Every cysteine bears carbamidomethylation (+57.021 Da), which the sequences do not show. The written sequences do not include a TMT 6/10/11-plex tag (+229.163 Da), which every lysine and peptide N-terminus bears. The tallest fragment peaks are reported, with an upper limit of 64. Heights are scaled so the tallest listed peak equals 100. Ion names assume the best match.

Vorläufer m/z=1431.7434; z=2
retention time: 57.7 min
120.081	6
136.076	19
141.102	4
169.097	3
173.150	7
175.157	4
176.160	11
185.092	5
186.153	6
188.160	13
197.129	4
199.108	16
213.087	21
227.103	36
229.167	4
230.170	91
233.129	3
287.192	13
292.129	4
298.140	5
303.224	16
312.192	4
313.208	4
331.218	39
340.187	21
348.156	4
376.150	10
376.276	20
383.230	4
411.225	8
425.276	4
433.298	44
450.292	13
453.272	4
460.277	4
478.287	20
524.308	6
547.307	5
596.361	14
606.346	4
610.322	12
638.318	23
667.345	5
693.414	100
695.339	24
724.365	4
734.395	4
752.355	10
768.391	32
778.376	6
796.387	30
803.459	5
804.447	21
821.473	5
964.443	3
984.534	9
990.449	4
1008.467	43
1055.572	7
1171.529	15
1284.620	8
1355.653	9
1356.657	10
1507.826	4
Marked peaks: 693.414 [y4+]; 230.170 [cleaved tag]; 433.298 [y2+]; 1008.467 [b7+]; 331.218 [b1+]; 227.103 [internal PE]; 768.391 [a5+]; 796.387 [b5+]; 695.339 [b4+]; 638.318 [b3+]; 213.087 [internal PD]; 804.447 [y5-NH3+]; 340.187 [internal PEI]; 376.276 [y1+]; 478.287 [b2+]; 136.076 [immonium Y]; 303.224 [a1+]; 199.108 [internal TP]; 1171.529 [b8+]; 596.361 [y3+]; 450.292 [a2+]; 610.322 [a3+]; 376.150 [internal PDY]; 1356.657 [b10+ isotope]; 1355.653 [b10+]; 984.534 [y6+]; 1284.620 [b9+]; 411.225 [internal IAPE]; 1055.572 [y7+]; 120.081 [immonium F]; 524.308 [internal PEIIA]; 778.376 [b5-H2O+]; 185.092 [internal PD-CO]; 821.473 [y5+]; 298.140 [internal APE]; 667.345 [a4+]; 141.102 [internal AP-CO]; 460.277 [b2-H2O+]; 453.272 [internal PEII]; 1507.826 [y11+]; 292.129 [internal YQ]; 990.449 [b7-H2O+]; 169.097 [internal AP]
Match: TFCGTPDYIAPEIIAYQPYGK
Assignment confidence: 0.99
Chemical formula: C128[13C]8H202N26[15N]2O37S
Matched intensity: 87%
Bond coverage: 16 of 20
Order not shown by the fragments: P6-D7, P11-I14

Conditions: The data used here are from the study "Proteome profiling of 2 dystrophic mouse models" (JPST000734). The sample material stems from Mus musculus. Sample conditions: strain: C57BL/6 background; material: tibialis anterior muscle; health: mixed: healthy and Duchenne muscular dystrophy models; time: 16 weeks of age; multiplexed genotypes: wild type, mdx, mdx52 (3 mice each); fraction: IEF fraction 38. The digestion used trypsin. Instrument = Q Exactive; fragmentation = HCD.